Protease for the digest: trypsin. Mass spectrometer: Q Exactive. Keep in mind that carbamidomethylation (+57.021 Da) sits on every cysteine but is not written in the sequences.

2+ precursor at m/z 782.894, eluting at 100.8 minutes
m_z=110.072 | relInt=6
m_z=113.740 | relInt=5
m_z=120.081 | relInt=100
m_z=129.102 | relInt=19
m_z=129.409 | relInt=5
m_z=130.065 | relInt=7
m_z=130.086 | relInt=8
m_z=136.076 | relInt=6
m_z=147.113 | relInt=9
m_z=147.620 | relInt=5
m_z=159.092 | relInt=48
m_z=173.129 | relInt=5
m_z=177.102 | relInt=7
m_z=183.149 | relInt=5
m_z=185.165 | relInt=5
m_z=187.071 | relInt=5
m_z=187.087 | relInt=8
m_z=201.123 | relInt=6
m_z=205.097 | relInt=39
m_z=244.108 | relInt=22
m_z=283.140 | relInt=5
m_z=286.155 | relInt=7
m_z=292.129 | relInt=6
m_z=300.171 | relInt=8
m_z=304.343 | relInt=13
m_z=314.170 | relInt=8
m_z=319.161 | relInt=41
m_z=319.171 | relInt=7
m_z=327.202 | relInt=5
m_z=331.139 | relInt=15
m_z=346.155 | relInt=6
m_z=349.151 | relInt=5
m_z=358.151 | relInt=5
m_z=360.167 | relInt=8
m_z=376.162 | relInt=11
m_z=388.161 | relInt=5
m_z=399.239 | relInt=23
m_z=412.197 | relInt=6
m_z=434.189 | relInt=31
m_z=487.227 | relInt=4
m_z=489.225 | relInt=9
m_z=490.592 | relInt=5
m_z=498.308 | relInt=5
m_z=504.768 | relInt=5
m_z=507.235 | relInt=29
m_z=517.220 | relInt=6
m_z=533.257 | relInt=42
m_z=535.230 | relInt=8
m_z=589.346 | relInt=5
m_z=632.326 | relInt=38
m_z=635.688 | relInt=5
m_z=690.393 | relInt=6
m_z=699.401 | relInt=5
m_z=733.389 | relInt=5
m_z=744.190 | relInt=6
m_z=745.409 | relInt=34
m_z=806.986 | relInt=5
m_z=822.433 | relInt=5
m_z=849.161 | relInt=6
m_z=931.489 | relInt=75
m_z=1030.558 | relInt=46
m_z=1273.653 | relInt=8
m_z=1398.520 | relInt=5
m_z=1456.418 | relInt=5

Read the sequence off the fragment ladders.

Precursor m/z 782.894 at 2+ works out to 1563.773 Da neutral mass.

y-ion series, C-terminus onward, starting at 19.018 (water plus a proton):
y1 147.113: +128.095 = K
y3 319.161: +172.048 = possibly D + G (order not shown)
y4 434.189: +115.028 = D
y5 533.257: +99.068 = V
y6 632.326: +99.069 = V
y7 745.409: +113.083 = L/I
y8 931.489: +186.080 = W
y9 1030.558: +99.069 = V
y11 1273.653: +243.095 = possibly D + Q, or E + N, or G + W (order not shown)
From the final y ion to the whole peptide (MH+): 291.13 = possibly Q + Y (order not shown)

b fragments, read from the N-terminus, starting with one proton (1.007):
b2 205.097: +204.090 = possibly F + G (order not shown)
b3 292.129: +87.032 = S
b4 349.151: +57.022 = G
b5 535.230: +186.079 = W

Sequence with mass gaps: [gap 204.090]SGWVWLVVD[gap 172.048]K. Leu and Ile weigh the same, so both are written L.

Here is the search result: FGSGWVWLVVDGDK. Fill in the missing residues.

FG weighs 204.090, for the gap of 204.090.
GD weighs 172.048, for the gap of 172.048.
Whole peptide: calculated 1563.772 Da, measured 1563.773.

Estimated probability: 99%
Assigned peaks: 120.081 imm(F), 129.102 y1-H2O, 130.086 y1-NH3, 147.113 y1, 159.092 imm(W), 177.102 a2, 187.087 b2-H2O, 205.097 b2, 244.108 internal GW, 286.155 internal WV, 292.129 b3, 300.171 internal WL, 314.170 internal VVD, 319.161 y3, 331.139 b4-H2O, 349.151 b4, 388.161 internal GSGW, 399.239 internal VWL, 434.189 y4, 498.308 internal VWLV, 507.235 a5, 517.220 b5-H2O, 533.257 y5, 535.230 b5, 632.326 y6, 745.409 y7, 931.489 y8, 1030.558 y9, 1273.653 y11